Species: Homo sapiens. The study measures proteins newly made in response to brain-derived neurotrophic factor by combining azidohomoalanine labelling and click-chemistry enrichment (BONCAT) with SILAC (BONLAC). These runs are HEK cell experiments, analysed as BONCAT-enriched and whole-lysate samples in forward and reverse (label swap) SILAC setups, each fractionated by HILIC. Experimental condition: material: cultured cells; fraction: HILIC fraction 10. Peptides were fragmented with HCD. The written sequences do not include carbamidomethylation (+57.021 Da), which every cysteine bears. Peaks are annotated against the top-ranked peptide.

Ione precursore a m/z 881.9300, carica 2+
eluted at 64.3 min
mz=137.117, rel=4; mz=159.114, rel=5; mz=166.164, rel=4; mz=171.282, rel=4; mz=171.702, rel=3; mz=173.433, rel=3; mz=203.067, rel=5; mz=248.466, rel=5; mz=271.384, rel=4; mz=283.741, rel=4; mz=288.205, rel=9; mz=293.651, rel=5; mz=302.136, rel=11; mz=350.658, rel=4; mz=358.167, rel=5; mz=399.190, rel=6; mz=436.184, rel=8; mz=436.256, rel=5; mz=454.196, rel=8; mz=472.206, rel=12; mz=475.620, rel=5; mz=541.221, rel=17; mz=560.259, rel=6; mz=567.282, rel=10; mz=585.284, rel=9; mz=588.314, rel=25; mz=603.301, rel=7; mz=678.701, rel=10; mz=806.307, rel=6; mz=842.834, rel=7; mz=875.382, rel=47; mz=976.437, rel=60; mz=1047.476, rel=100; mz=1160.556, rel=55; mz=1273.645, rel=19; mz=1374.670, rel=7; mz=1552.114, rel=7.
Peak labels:
- 288.21: y2+ +IR
- 588.31: y5+ +NGE
- 875.38: y8+ +GDD
- 976.44: y9+ +T
- 1047.48: y10+ +A
- 1160.56: y11+ +L
- 1273.65: y12+ +L
- 302.14: b3+ +SVD
- 603.30: b6+ +STL
- 472.21: b5-H2O+
- 585.28: b6-H2O+
- 159.11: a2+
- 203.07: DS internal
Candidate: SVDSTLLATGDDNGEIR
How sure: very high
Mods: none
Elemental formula: C71H119N21O31
Calculated mass: 1761.8381 Da
Precursor error: +4.2 ppm
Share of listed intensity explained: 71%
From protein: Apoptotic protease-activating factor 1 (APAF1, O14727)
Protein positions: 1136-1152
Taxon: Homo sapiens
Precursor neutral mass: 1761.845 Da
Order taken from the database: S1-D3, S4-T5, G10-D12, N13-E15, I16-R17